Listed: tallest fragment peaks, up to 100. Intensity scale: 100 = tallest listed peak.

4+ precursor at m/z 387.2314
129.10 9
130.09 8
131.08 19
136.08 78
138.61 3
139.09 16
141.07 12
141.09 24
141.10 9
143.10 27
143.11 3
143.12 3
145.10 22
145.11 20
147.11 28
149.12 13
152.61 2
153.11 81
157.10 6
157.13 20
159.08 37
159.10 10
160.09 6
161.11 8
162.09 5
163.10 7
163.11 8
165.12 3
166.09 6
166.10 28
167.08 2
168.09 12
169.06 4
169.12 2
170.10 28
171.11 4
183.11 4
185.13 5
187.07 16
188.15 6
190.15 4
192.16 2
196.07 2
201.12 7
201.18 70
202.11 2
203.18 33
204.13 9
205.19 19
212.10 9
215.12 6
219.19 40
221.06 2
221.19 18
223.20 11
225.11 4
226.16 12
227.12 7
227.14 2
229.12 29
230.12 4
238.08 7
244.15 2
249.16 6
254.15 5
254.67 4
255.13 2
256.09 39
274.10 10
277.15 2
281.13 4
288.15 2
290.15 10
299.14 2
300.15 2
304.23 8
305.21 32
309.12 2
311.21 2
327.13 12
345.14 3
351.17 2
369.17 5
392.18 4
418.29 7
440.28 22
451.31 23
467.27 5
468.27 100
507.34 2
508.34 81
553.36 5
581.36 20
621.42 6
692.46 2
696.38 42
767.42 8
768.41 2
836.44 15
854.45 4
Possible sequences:
* (+304.21)-YLDASALGK(+304.21) (0.99)
Mods: an iTRAQ 8-plex tag on the N-terminus and an iTRAQ 8-plex tag on K9 | Share of listed intensity explained: 36% | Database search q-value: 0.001 | Source protein: Allophycocyanin beta subunit (apcB, B0JRU8) | Residues: 18-26 | Order taken from the database: none
Fragment annotation: 451.31: y1 | 226.16: y1(2+) | 508.34: y2 | 254.67: y2(2+) | 621.42: y3 | 311.21: y3(2+) | 692.46: y4 | 468.27: b1 | 581.36: b2 | 696.38: b3 | 767.42: b4 | 854.45: b5 | 836.44: b5-H2O | 440.28: a1 | 553.36: a2 | 256.09: DAS-H2O internal | 274.10: DAS internal | 300.15: LDA internal | 345.14: DASA internal | 136.08: imm Y | 305.21: intact tag

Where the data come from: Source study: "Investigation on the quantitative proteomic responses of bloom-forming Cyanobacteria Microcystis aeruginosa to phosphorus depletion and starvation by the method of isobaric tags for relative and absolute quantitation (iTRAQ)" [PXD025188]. The sample originates from Microcystis aeruginosa. Sample details: strain: FACHB-905; material: cells; medium: BG-11 with varied phosphorus; time: 7 days; mixed conditions: phosphorus 5.4 mg/L (2 replicates), 0.054 mg/L (3 replicates), 0 mg/L (3 replicates); fraction: SCX fraction 7. Cleavage enzyme: trypsin. MS instrument: Q Exactive HF | fragmentation: HCD.